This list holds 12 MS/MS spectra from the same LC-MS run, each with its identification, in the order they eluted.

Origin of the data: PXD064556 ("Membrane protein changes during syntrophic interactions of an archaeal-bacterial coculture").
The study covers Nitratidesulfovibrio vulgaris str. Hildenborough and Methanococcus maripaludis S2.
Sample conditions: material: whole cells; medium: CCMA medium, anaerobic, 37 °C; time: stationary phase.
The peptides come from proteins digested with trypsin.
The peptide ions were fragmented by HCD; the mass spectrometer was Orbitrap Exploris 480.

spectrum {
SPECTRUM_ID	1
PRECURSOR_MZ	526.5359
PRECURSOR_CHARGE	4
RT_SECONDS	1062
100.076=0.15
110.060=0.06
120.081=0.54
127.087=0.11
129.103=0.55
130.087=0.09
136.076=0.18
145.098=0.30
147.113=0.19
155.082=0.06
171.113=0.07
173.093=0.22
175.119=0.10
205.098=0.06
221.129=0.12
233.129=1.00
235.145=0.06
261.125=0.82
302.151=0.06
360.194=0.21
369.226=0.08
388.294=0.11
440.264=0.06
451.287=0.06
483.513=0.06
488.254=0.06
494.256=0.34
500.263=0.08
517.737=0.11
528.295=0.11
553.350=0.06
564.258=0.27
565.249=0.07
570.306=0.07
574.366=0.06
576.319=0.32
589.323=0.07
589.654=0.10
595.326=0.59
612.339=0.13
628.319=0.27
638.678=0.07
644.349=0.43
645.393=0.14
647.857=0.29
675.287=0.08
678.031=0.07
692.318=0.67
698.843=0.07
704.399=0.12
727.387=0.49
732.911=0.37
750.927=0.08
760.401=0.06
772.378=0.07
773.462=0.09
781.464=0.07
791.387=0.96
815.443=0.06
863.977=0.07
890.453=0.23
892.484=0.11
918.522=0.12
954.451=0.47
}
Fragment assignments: 147.11 y_1 +K, 388.29 y_3 +LK, 645.39 y_6 +AAD, 773.46 y_7 +Q, 750.93 y_13++, 815.44 y_14++ +E, 863.98 y_15++ +P, 576.32 y_15+++, 892.48 y_16++ +G, 595.33 y_16+++, 644.35 y_17+++ +F, 483.51 y_17++++, 678.03 y_18+++ +T, 173.09 b_2 +AT, 129.10 y_1-H2O, 130.09 y_1-NH3, 155.08 b_2-H2O, 302.15 b_3-H2O, 145.10 a_2, 120.08 immonium F
Potential peptides:
* ATFGPEKDQLDKQAADLKK (0.99)
Explained intensity: 31% | Bond coverage: 10 of 18 | Organism: Nitratidesulfovibrio vulgaris
Probably co-isolated: LGLAAPHHEVLAPPR, charge 3, m/z 526.64; its peaks: 171.11 b_2, 175.12 y_1, 369.23 y_3, 440.26 y_4, 553.35 y_5, 781.46 y_7, 918.52 y_8

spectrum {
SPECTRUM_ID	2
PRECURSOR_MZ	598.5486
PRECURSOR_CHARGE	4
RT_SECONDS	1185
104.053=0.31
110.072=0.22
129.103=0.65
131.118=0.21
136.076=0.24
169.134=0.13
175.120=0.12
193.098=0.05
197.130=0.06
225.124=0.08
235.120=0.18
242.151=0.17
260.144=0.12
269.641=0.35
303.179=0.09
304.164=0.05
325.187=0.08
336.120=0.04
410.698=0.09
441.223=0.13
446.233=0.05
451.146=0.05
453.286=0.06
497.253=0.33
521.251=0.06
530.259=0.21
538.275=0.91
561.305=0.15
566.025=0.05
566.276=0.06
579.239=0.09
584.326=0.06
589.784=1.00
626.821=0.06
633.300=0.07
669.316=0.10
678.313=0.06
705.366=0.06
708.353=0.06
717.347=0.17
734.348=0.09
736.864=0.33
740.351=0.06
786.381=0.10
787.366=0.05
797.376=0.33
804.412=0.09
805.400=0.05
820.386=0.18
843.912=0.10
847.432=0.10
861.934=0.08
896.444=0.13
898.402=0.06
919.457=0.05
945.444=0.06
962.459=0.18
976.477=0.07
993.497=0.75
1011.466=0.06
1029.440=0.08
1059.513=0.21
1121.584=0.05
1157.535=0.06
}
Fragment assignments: 175.12 y_1 +R, 304.16 y_2 +E, 441.22 y_3 +H, 538.28 y_4 +P, 269.64 y_4++, 669.32 y_5 +M, 740.35 y_6 +A, 797.38 y_7 +G, 896.44 y_8 +V, 993.50 y_9 +P, 497.25 y_9++, 1121.58 y_10 +K, 561.31 y_10++, 626.82 y_11++ +M, 708.35 y_12++ +Y, 736.86 y_13++ +G, 843.91 y_15++ +DV, 1011.47 y_18++ +DGY, 717.35 y_19+++ +K, 242.15 b_2 +LQ, 705.37 b_6, 820.39 b_7 +D, 410.70 b_7++, 919.46 b_8 +V, 976.48 b_9 +G, 861.93 b_16++, 521.25 y_4-NH3, 945.44 y_17-NH3++, 225.12 b_2-NH3, 169.13 PV-CO internal, 197.13 PV internal, 235.12 PH internal, 260.14 MK internal, 325.19 PVGA internal, 336.12 DGY internal, 451.15 DGYD internal, 104.05 immonium M, 110.07 immonium H, 136.08 immonium Y
Potential peptides:
* LQKDGYDVGYMKPVGAMPHER (0.99)
Explained intensity: 63% | Bond coverage: 17 of 20 | Organism: Nitratidesulfovibrio vulgaris

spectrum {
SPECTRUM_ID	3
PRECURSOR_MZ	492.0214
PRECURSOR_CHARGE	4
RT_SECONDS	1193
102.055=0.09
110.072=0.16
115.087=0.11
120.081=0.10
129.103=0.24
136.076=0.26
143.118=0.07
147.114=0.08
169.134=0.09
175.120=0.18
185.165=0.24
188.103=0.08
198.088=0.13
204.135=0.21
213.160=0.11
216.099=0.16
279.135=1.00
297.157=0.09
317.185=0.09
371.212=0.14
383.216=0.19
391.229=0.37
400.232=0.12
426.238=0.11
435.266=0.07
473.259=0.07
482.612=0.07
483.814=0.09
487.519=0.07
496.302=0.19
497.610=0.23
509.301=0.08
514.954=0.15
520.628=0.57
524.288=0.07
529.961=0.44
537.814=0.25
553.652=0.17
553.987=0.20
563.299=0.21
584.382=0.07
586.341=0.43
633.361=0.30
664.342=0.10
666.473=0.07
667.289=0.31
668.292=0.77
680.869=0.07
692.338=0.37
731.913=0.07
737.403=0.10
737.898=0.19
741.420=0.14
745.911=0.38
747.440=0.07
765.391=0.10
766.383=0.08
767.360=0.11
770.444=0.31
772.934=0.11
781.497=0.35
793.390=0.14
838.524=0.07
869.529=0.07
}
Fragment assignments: 175.12 y_1 +R, 383.22 y_3 +AH, 496.30 y_4 +I, 633.36 y_5 +H, 317.19 y_5++, 509.30 y_9++, 537.81 y_10++ +G, 586.34 y_11++ +P, 391.23 y_11+++, 400.23 b_4, 563.30 b_5 +Y, 692.34 b_6 +E, 793.39 b_7 +T, 664.34 a_6, 765.39 a_7, 198.09 GGT-H2O internal, 216.10 GGT internal, 426.24 PGGTL internal, 102.06 immonium E, 110.07 immonium H, 136.08 immonium Y
Potential peptides:
* SRGVYETPGGTLIHIAHR as its M+1 isotope (0.90)
Explained intensity: 33% | Bond coverage: 10 of 17

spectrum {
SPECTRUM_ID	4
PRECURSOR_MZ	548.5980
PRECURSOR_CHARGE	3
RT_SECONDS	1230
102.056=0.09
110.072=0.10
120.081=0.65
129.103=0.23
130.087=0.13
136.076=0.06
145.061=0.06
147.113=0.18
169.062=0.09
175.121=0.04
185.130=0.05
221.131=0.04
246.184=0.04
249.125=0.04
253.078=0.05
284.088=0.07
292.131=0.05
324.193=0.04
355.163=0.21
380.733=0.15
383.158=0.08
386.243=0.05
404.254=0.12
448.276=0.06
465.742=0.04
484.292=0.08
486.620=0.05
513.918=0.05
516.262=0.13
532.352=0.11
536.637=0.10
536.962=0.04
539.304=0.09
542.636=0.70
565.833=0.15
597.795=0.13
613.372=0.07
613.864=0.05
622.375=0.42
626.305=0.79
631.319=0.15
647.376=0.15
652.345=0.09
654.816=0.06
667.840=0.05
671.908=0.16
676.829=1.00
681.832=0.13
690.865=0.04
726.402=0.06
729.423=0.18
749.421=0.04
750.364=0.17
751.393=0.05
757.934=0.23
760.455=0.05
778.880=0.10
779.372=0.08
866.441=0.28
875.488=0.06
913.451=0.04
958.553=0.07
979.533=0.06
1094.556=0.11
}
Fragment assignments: 175.12 y_1 +R, 465.74 y_7++, 516.26 y_8++ +T, 597.80 y_9++ +Y, 626.31 y_10++ +G, 676.83 y_11++ +T, 750.36 y_12++ +F, 778.88 y_13++ +G, 145.06 b_2 +SG, 292.13 b_3 +F, 913.45 y_7-NH3, 120.08 immonium F, 136.08 immonium Y
Potential peptides:
* SGFTGYTGQNWNRR (0.99)
Explained intensity: 36% | Bond coverage: 8 of 13 | Organism: Nitratidesulfovibrio vulgaris
Probably co-isolated: EGDVLRVDLDKGTVK, charge 3, m/z 548.64; its peaks: 147.11 y_1, 246.18 y_2, 404.25 y_4, 532.35 y_5, 647.38 y_6, 760.46 y_7, 875.49 y_8

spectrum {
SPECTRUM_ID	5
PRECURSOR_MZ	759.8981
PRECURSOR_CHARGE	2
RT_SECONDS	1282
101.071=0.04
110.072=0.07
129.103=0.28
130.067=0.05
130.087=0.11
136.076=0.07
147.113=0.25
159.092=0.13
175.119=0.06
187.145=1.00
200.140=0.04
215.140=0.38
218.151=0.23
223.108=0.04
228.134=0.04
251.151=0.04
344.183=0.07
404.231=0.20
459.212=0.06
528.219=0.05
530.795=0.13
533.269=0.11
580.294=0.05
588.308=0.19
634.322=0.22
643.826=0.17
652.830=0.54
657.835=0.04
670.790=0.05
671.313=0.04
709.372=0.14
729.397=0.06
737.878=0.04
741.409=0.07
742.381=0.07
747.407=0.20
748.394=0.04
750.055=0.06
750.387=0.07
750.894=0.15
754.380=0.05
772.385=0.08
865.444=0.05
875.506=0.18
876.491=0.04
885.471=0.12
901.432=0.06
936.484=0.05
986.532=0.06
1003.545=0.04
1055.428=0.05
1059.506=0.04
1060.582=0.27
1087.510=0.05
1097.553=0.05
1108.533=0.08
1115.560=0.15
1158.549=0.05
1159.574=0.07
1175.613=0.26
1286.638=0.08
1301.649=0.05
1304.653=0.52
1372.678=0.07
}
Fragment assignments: 147.11 y_1 +K, 218.15 y_2 +A, 404.23 y_3 +W, 533.27 y_4 +E, 634.32 y_5 +T, 747.41 y_6 +I, 875.51 y_7 +K, 1060.58 y_9 +GQ, 530.80 y_9++, 1175.61 y_10 +D, 588.31 y_10++, 1304.65 y_11 +E, 652.83 y_11++, 709.37 y_12++ +I, 215.14 b_2 +TI, 344.18 b_3 +E, 459.21 b_4 +D, 772.39 b_7 +GQK, 885.47 b_8 +I, 1115.56 b_10 +TE, 1301.65 b_11 +W, 1372.68 b_12 +A, 129.10 y_1-H2O, 130.09 y_1-NH3, 200.14 y_2-H2O, 729.40 y_6-H2O, 1286.64 y_11-H2O, 643.83 y_11-H2O++, 754.38 b_7-H2O, 1097.55 b_10-H2O, 187.15 a_2, 750.89 prec-H2O++, 101.07 immonium Q, 159.09 immonium W
Potential peptides:
* TIEDGQKITEWAK (0.99)
Explained intensity: 80% | Bond coverage: 11 of 12 | Organism: Methanococcus maripaludis

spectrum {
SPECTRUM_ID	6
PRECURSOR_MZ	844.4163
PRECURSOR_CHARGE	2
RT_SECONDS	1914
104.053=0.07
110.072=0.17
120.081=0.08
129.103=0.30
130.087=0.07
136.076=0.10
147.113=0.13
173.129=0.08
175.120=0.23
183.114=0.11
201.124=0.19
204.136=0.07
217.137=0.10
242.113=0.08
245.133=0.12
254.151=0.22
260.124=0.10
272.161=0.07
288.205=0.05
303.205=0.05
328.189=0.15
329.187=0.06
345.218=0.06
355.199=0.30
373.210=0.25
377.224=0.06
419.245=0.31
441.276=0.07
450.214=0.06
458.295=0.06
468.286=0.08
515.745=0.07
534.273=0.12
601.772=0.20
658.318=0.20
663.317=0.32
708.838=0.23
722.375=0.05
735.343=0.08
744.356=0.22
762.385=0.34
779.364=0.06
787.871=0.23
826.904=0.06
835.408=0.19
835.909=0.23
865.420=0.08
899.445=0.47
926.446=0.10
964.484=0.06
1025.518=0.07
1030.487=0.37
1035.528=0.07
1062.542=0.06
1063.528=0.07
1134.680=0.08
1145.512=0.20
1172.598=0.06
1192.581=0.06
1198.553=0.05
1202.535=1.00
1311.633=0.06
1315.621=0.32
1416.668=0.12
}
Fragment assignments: 175.12 y_1 +R, 288.21 y_2 +L, 419.25 y_3 +M, 534.27 y_4 +D, 663.32 y_5 +E, 762.39 y_6 +V, 899.45 y_7 +H, 1030.49 y_8 +M, 515.75 y_8++, 1145.51 y_9 +D, 1202.54 y_10 +G, 601.77 y_10++, 1315.62 y_11 +L, 658.32 y_11++, 1416.67 y_12 +T, 708.84 y_12++, 744.36 y_13++ +A, 787.87 y_14++ +S, 201.12 b_2 +LS, 272.16 b_3 +A, 373.21 b_4 +T, 926.45 b_9, 1025.52 b_10 +V, 779.36 y_14-NH3++, 183.11 b_2-H2O, 254.15 b_3-H2O, 355.20 b_4-H2O, 468.29 b_5-H2O, 173.13 a_2, 835.41 prec-H2O++, 835.91 prec-NH3++, 217.14 ML-CO internal, 242.11 SAT-H2O internal, 245.13 ML internal, 260.12 SAT internal, 104.05 immonium M, 110.07 immonium H
Potential peptides:
* LSATLGDMHVEDMLR (0.99)
Explained intensity: 78% | Bond coverage: 14 of 14 | Organism: Nitratidesulfovibrio vulgaris

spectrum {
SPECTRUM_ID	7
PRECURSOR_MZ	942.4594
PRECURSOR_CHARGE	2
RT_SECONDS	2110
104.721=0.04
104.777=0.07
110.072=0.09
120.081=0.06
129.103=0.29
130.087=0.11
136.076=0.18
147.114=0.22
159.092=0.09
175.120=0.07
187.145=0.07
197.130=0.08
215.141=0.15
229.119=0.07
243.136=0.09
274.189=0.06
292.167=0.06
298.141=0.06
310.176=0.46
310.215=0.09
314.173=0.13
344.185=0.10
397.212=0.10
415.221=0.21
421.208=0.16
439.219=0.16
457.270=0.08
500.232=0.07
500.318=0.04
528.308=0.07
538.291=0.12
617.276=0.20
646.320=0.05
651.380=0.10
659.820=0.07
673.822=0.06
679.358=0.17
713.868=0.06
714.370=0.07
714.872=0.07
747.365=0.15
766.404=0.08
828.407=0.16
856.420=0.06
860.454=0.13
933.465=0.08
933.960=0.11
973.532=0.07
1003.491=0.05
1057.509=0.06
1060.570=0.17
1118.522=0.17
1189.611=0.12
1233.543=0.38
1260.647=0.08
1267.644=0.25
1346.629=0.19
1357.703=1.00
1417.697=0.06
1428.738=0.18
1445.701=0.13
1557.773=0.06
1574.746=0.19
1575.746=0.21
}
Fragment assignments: 147.11 y_1 +K, 310.18 y_2 +Y, 439.22 y_3 +E, 538.29 y_4 +V, 651.38 y_5 +I, 766.40 y_6 +D, 713.87 y_11++, 828.41 y_13++ +ND, 229.12 b_2 +LD, 856.42 b_7, 1003.49 b_8 +F, 1118.52 b_9 +D, 1233.54 b_10 +D, 617.28 b_10++, 1346.63 b_11 +I, 673.82 b_11++, 1445.70 b_12 +V, 1574.75 b_13 +E, 129.10 y_1-H2O, 130.09 y_1-NH3, 292.17 y_2-H2O, 421.21 y_3-H2O, 1417.70 a_12, 933.47 prec-H2O++, 243.14 EL internal, 120.08 immonium F, 136.08 immonium Y, 714.37 y_11++ isotope, 714.87 y_11++ 2nd isotope, 933.96 prec-H2O++ isotope, 1575.75 b_13 isotope
Potential peptides:
* LDNDRELFDDIVEYK (0.99)
Explained intensity: 51% | Bond coverage: 10 of 14 | Organism: Methanococcus maripaludis
Probably co-isolated: ITLEAPAESLLTNEEVR, charge 2, m/z 943.02; its peaks: 175.12 y_1, 215.14 b_2, 274.19 y_2, 457.27 b_4, 528.31 b_5, 646.32 y_5, 747.37 y_6, 860.45 y_7, 973.53 y_8, 1060.57 y_9, 1189.61 y_10, 1260.65 y_11, 1357.70 y_12, 1428.74 y_13

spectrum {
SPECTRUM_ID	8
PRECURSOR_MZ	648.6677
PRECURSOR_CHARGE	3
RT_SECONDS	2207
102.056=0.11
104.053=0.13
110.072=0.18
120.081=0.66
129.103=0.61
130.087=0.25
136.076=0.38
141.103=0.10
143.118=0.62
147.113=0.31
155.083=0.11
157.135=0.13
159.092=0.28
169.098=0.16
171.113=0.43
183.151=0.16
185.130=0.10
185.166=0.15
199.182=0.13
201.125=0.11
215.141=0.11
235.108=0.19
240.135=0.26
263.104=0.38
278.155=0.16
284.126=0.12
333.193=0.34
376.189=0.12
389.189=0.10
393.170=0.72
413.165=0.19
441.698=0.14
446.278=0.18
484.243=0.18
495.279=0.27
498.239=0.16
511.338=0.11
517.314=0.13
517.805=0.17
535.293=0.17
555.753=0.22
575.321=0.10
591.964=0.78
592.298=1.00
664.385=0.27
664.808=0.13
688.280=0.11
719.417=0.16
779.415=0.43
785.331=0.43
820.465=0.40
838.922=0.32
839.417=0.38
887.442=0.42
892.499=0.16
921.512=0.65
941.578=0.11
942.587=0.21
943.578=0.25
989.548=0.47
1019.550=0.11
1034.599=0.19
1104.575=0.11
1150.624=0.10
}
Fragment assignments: 147.11 y_1 +K, 333.19 y_2 +W, 446.28 y_3 +L, 517.31 y_4 +A, 664.39 y_5 +F, 779.42 y_6 +D, 892.50 y_7 +L, 989.55 y_8 +P, 495.28 y_8++, 1104.58 y_9 +D, 838.92 y_14++, 887.44 y_15++ +P, 591.96 y_15+++, 171.11 b_2 +VA, 129.10 y_1-H2O, 130.09 y_1-NH3, 143.12 a_2, 284.13 PGE internal, 376.19 LDF internal, 413.17 PGEE internal, 102.06 immonium E, 120.08 immonium F, 159.09 immonium W, 592.30 y_15+++ isotope, 839.42 y_14++ isotope
Potential peptides:
* VAPGEEKEDPLDFALWK (0.99)
Explained intensity: 53% | Bond coverage: 11 of 16 | Organism: Nitratidesulfovibrio vulgaris

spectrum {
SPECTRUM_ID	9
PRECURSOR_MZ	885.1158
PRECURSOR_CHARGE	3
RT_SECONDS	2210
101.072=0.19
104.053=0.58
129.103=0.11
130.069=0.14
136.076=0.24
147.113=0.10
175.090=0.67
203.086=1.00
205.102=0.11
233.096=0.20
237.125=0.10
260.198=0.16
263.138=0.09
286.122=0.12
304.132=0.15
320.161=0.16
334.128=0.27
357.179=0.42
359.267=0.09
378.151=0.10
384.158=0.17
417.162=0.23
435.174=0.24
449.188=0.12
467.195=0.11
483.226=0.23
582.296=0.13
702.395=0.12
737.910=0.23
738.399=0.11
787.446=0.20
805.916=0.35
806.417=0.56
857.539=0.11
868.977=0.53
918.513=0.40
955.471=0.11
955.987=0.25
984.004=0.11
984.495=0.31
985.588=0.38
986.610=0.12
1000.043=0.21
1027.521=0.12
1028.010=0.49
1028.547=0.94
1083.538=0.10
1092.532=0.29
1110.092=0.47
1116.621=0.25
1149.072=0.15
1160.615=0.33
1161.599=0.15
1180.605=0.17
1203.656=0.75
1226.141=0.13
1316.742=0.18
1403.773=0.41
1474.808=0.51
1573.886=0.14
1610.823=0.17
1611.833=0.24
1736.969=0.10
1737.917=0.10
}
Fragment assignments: 147.11 y_1 +K, 260.20 y_2 +L, 359.27 y_3 +V, 985.59 y_9, 1116.62 y_10 +M, 1203.66 y_11 +S, 1316.74 y_12 +I, 1403.77 y_13 +S, 702.40 y_13++, 1474.81 y_14 +A, 737.91 y_14++, 1573.89 y_15 +V, 787.45 y_15++, 868.98 y_16++ +Y, 918.51 y_17++ +V, 1000.04 y_18++ +Y, 1028.55 y_19++ +G, 1110.09 y_20++ +Y, 1160.62 y_21++ +T, 1226.14 y_22++ +M, 203.09 b_2 +MA, 334.13 b_3 +M, 435.17 b_4 +T, 129.10 y_1-H2O, 417.16 b_4-H2O, 175.09 a_2, 205.10 MT-CO internal, 233.10 MT internal, 263.14 YV internal, 286.12 AMT-H2O internal, 304.13 AMT internal, 320.16 GYV internal, 384.16 YGY internal, 467.20 AMTY internal, 483.23 YGYV internal, 101.07 immonium Q, 104.05 immonium M, 136.08 immonium Y
Potential peptides:
* MAMTYGYVYVASISMGANKQQVLK (0.99)
Explained intensity: 69% | Bond coverage: 17 of 23 | Organism: Nitratidesulfovibrio vulgaris

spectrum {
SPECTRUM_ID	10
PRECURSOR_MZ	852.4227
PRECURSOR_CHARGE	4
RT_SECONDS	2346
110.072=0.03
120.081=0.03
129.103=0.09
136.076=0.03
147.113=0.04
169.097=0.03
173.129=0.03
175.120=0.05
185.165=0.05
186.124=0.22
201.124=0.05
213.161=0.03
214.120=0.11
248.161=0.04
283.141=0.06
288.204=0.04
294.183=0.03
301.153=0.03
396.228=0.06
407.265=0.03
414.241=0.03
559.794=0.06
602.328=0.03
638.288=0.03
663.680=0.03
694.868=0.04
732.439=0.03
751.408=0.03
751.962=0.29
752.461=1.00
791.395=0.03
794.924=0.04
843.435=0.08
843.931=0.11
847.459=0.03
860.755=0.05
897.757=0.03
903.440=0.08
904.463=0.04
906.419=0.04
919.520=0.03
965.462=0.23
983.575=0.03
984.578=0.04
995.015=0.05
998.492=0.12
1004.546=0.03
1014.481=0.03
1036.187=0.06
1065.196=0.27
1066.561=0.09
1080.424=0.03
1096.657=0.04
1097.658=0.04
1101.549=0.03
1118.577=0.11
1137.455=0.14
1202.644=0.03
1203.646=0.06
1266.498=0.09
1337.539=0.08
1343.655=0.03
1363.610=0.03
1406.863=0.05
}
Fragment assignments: 175.12 y_1 +R, 288.20 y_2 +L, 995.02 y_16++, 663.68 y_16+++, 860.76 y_21+++, 903.44 y_22+++ +Q, 965.46 y_23+++ +W, 998.49 y_24+++ +V, 1036.19 y_25+++ +L, 1065.20 y_26+++ +S, 214.12 b_2 +NV, 301.15 b_3 +S, 414.24 b_4 +L, 1363.61 y_11-NH3, 283.14 b_3-H2O, 396.23 b_4-H2O, 186.12 a_2, 120.08 immonium F
Potential peptides:
* NVSLVWQAEEFDIPLRERDEEGFTEELR (0.90)
Explained intensity: 31% | Bond coverage: 9 of 27 | Organism: Nitratidesulfovibrio vulgaris

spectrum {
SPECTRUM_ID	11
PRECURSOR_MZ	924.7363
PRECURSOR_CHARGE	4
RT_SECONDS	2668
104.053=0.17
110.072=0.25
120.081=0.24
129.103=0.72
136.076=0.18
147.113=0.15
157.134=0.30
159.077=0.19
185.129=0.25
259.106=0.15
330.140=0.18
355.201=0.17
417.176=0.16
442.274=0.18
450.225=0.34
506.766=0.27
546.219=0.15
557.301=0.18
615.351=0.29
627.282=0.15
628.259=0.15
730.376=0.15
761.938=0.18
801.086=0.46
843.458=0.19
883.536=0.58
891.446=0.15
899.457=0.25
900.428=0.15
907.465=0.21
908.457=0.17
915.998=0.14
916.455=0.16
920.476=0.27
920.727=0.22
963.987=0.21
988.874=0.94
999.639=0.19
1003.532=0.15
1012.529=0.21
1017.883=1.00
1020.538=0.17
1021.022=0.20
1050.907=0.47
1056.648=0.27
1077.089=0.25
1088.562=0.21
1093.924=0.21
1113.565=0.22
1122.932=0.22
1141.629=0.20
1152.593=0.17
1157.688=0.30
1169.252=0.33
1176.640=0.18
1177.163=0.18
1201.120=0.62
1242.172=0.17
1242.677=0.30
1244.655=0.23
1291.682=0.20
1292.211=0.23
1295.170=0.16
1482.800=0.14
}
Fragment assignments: 147.11 y_1 +K, 1056.65 y_10, 1157.69 y_11 +T, 761.94 y_14++ +HDI, 1077.09 y_20++, 1242.17 y_23++ +MAK, 1482.80 y_28++, 988.87 y_28+++, 1017.88 y_29+++ +S, 1050.91 y_30+++ +V, 1093.92 y_31+++ +E, 1122.93 y_32+++ +S, 159.08 b_2 +AS, 330.14 b_4 +GN, 417.18 b_5 +S, 546.22 b_6 +E, 129.10 y_1-H2O, 627.28 b_7-H2O, 628.26 b_7-NH3, 920.48 prec-NH3++++, 259.11 SGN internal, 355.20 GPLS internal, 104.05 immonium M, 110.07 immonium H, 920.73 prec-NH3++++ isotope, 1242.68 y_23++ isotope
Potential peptides:
* ASGNSEVSPGDIVMAKVETAMVHDITGPLSVNTLKK (0.90)
Explained intensity: 46% | Bond coverage: 12 of 35 | Organism: Methanococcus maripaludis

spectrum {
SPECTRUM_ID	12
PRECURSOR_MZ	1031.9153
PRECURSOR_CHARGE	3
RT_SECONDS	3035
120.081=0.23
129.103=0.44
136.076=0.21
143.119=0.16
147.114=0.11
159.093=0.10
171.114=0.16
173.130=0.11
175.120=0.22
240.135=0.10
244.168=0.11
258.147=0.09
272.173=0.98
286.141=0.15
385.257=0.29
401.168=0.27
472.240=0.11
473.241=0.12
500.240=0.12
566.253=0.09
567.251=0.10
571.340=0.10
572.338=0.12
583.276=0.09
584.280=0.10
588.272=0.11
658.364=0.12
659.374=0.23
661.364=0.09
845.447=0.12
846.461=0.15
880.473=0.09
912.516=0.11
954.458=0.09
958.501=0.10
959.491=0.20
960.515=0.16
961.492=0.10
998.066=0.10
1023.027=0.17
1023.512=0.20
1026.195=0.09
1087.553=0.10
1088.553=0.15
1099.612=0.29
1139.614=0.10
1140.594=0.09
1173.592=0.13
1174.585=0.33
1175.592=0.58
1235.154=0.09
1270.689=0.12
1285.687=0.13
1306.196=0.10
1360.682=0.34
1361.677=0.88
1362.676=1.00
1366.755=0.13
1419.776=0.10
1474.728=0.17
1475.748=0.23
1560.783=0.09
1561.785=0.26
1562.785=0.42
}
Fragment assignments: 147.11 y_1 +K, 244.17 y_2 +P, 1099.61 y_10, 1285.69 y_11 +W, 1235.15 y_22++, 1270.69 y_23++ +A, 1306.20 y_24++ +A, 998.07 b_18++, 129.10 y_1-H2O, 240.14 b_2-NH3, 120.08 b_2-H2O++, 1366.76 b_25-NH3++, 159.09 immonium W
Potential peptides:
* KQLLAALQDIVKDMGLAWPEKATIDTPK (0.90)
Explained intensity: 16% | Bond coverage: 7 of 27 | Organism: Nitratidesulfovibrio vulgaris